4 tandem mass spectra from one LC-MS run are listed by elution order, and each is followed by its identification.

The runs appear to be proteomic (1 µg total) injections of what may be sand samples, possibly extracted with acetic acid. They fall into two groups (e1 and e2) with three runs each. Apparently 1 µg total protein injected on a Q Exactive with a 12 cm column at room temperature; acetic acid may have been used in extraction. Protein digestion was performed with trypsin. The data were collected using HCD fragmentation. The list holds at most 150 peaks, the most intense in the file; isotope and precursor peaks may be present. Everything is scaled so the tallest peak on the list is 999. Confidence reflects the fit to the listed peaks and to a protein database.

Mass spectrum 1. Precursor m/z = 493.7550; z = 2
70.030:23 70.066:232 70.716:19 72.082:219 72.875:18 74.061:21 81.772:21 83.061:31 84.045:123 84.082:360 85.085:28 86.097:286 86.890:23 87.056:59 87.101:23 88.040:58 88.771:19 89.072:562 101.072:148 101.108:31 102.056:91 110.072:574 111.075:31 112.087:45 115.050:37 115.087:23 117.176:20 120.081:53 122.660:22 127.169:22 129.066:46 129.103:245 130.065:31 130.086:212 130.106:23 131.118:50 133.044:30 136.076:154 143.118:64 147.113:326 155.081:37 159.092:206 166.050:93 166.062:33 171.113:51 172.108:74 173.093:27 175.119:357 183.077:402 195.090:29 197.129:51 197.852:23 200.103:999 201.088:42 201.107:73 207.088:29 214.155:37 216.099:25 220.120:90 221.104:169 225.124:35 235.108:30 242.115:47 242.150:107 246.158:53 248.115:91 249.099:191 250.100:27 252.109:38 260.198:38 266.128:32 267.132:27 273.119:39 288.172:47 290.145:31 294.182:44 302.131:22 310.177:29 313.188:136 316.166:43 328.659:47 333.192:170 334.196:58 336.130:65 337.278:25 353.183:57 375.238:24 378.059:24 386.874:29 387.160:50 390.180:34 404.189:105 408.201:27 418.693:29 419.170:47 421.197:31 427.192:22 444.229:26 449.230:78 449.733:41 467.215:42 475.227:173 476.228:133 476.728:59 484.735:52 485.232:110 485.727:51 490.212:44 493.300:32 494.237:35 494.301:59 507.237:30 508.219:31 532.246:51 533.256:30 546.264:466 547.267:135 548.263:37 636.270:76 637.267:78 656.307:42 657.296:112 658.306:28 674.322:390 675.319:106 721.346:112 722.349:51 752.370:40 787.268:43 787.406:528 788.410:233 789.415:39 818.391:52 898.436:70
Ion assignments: 175.119 -> y1 +R; 290.145 -> y2 +D; 404.189 -> y3 +N; 475.227 -> y4 +A; 546.264 -> y5 +A; 674.322 -> y6 +Q; 787.406 -> y7 +L; 200.103 -> b2 +AQ; 313.188 -> b3 +L; 273.119 -> y2-NH3; 387.160 -> y3-NH3; 656.307 -> y6-H2O; 657.296 -> y6-NH3; 328.659 -> y6-H2O^2; 898.436 -> y8-NH3; 449.230 -> y8-H2O^2; 183.077 -> b2-NH3; 172.108 -> a2; 84.045 -> Imm-Q-NH3; 86.097 -> Imm-L/I; 87.056 -> Imm-N; 88.040 -> Imm-D; 101.072 -> Imm-Q; 112.087 -> Imm-R-NH3; 87.101 -> Imm-L/I 13C; 201.107 -> b2 13C; 449.733 -> y8-H2O^2 13C; 547.267 -> y5 13C; 658.306 -> y6-NH3 13C; 675.319 -> y6 13C; 788.410 -> y7 13C; 789.415 -> y7 13C2
Best candidate: AQLQAANDR, probability 0.99
Modifications: none
Chemical formula: C39H67N15O15
Cleavages seen: 7 of 8
Measured neutral mass: 985.495 Da

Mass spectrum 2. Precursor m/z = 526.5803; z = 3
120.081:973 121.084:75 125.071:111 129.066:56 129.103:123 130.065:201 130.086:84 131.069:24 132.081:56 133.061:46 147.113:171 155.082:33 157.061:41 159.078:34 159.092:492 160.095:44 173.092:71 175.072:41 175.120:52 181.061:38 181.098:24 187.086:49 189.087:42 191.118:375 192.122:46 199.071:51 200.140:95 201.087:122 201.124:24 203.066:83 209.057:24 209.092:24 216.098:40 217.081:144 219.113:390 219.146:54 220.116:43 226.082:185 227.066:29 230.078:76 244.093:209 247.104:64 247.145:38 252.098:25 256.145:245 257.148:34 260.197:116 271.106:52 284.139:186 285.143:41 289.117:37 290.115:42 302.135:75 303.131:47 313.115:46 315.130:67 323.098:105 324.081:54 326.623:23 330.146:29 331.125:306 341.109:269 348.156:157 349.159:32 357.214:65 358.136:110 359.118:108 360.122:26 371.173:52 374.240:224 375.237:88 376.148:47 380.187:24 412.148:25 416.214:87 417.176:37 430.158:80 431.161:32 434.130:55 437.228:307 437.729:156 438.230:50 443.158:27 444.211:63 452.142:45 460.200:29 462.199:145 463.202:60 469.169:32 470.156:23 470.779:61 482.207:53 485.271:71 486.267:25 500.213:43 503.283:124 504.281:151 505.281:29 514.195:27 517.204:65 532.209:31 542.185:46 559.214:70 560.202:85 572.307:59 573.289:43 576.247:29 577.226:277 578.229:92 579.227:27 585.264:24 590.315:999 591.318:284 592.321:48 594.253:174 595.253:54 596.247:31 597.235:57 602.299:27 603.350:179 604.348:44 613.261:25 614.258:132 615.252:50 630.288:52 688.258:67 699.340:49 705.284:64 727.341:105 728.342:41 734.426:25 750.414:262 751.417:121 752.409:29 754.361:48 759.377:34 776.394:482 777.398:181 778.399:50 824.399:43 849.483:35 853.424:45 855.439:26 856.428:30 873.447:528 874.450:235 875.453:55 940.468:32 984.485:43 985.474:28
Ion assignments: 147.113 -> y1 +K; 260.197 -> y2 +I; 374.240 -> y3 +N; 503.283 -> y4 +E; 590.315 -> y5 +S; 776.394 -> y6 +W; 873.447 -> y7 +P; 437.228 -> y7^2; 219.113 -> b2 +FA; 348.156 -> b3 +E; 462.199 -> b4 +N; 577.226 -> b5 +D; 705.284 -> b6 +Q; 129.103 -> y1-H2O; 130.086 -> y1-NH3; 357.214 -> y3-NH3; 485.271 -> y4-H2O; 572.307 -> y5-H2O; 573.289 -> y5-NH3; 380.187 -> y6-NH3^2; 855.439 -> y7-H2O; 856.428 -> y7-NH3; 984.485 -> y8-NH3; 330.146 -> b3-H2O; 559.214 -> b5-H2O; 560.202 -> b5-NH3; 688.258 -> b6-NH3; 191.118 -> a2; 173.092 -> int AE-CO; 189.087 -> int SE-CO; 199.071 -> int SE-H2O; 201.087 -> int AE; 216.098 -> int EN-CO; 217.081 -> int SE; 226.082 -> int EN-H2O; 230.078 -> int ND; 244.093 -> int EN; 256.145 -> int PW-CO; 284.139 -> int PW; 313.115 -> int SEN-H2O; 315.130 -> int AEN; 331.125 -> int SEN; 341.109 -> int END-H2O; 358.136 -> int NDQ; 359.118 -> int END; 371.173 -> int PWS; 430.158 -> int AEND; 444.211 -> int SENI; 500.213 -> int PWSE; 517.204 -> int WSEN; 614.258 -> int PWSEN; 727.341 -> int PWSENI; 120.081 -> Imm-F; 159.092 -> Imm-W; 121.084 -> Imm-F 13C; 160.095 -> Imm-W 13C; 192.122 -> a2 13C; 220.116 -> b2 13C; 257.148 -> int PW-CO 13C; 285.143 -> int PW 13C; 349.159 -> b3 13C; 360.122 -> int END 13C; 431.161 -> int AEND 13C; 437.729 -> y7^2 13C; 438.230 -> y7^2 13C2; 463.202 -> b4 13C; 578.229 -> b5 13C; 579.227 -> b5 13C2; 591.318 -> y5 13C; 592.321 -> y5 13C2; 728.342 -> int PWSENI 13C; 777.398 -> y6 13C; 778.399 -> y6 13C2; 874.450 -> y7 13C; 875.453 -> y7 13C2
Best candidate: FAENDQPWSENIK, probability 0.99
Modifications: none
Chemical formula: C70H100N18O24
Cleavages seen: 11 of 12
Measured neutral mass: 1576.719 Da

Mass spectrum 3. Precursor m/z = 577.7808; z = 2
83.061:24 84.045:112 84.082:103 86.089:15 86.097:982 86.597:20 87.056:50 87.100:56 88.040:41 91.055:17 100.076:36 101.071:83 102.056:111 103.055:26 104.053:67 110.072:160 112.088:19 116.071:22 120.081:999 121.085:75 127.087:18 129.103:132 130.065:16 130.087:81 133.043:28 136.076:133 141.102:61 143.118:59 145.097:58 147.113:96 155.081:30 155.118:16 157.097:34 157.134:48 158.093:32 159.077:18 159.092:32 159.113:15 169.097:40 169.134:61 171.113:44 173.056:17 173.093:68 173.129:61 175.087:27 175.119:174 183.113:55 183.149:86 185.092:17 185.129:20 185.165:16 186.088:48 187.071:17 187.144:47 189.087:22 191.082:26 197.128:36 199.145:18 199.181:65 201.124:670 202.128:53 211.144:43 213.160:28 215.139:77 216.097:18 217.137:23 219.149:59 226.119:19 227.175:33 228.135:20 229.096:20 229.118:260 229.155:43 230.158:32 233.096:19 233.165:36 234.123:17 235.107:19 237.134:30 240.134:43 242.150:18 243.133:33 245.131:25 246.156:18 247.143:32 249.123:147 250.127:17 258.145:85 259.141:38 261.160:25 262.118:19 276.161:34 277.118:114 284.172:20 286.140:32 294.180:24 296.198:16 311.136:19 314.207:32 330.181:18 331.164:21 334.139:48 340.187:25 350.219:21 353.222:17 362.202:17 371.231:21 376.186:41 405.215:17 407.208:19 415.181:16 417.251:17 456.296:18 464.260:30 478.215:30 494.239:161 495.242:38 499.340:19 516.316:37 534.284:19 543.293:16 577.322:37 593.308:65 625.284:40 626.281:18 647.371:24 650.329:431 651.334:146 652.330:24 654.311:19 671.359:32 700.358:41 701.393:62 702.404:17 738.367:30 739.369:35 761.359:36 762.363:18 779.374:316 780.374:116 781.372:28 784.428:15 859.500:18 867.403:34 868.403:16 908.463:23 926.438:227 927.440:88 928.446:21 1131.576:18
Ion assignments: 175.119 -> y1 +R; 407.208 -> y3 +MT; 494.239 -> y4 +S; 593.308 -> y5 +V; 650.329 -> y6 +G; 779.374 -> y7 +E; 926.438 -> y8 +F; 229.118 -> b2 +DL; 376.186 -> b3 +F; 158.093 -> y1-NH3; 259.141 -> y2-NH3; 761.359 -> y7-H2O; 88.040 -> a1; 201.124 -> a2; 129.103 -> int GV-CO; 157.097 -> int GV; 159.077 -> int EG-CO; 187.071 -> int EG; 233.096 -> int MT; 233.165 -> int LF-CO; 249.123 -> int FE-CO; 261.160 -> int LF; 277.118 -> int FE; 286.140 -> int EGV; 334.139 -> int FEG; 84.045 -> Imm-E-H2O; 86.097 -> Imm-L/I; 102.056 -> Imm-E; 104.053 -> Imm-M; 112.088 -> Imm-R-NH3; 120.081 -> Imm-F; 87.100 -> Imm-L/I 13C; 121.085 -> Imm-F 13C; 202.128 -> a2 13C; 250.127 -> int FE-CO 13C; 495.242 -> y4 13C; 651.334 -> y6 13C; 762.363 -> y7-H2O 13C; 780.374 -> y7 13C; 781.372 -> y7 13C2; 927.440 -> y8 13C; 928.446 -> y8 13C2
Best candidate: DLFEGVSMTR, probability 0.99
Modifications: none
Chemical formula: C49H79N13O17S
Cleavages seen: 7 of 9
Measured neutral mass: 1153.547 Da

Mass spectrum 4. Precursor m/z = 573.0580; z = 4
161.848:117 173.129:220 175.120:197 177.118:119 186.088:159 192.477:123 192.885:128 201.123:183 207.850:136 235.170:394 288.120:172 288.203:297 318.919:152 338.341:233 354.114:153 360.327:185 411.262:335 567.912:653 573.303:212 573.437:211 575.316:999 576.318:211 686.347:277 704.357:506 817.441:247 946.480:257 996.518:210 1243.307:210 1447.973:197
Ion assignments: 175.120 -> y1 +R; 288.203 -> y2 +L; 575.316 -> y5 +GTE; 704.357 -> y6 +E; 817.441 -> y7 +L; 946.480 -> y8 +E; 411.262 -> b4; 686.347 -> y6-H2O; 173.129 -> int TV-CO; 186.088 -> int GQ; 201.123 -> int TV; 288.120 -> int SAE; 576.318 -> y5 13C
Best candidate: IPTVISAEGQFSLELEGTELR, probability 0.90
Modifications: none
Chemical formula: C101H165N25O35
Cleavages seen: 7 of 20
Measured neutral mass: 2288.203 Da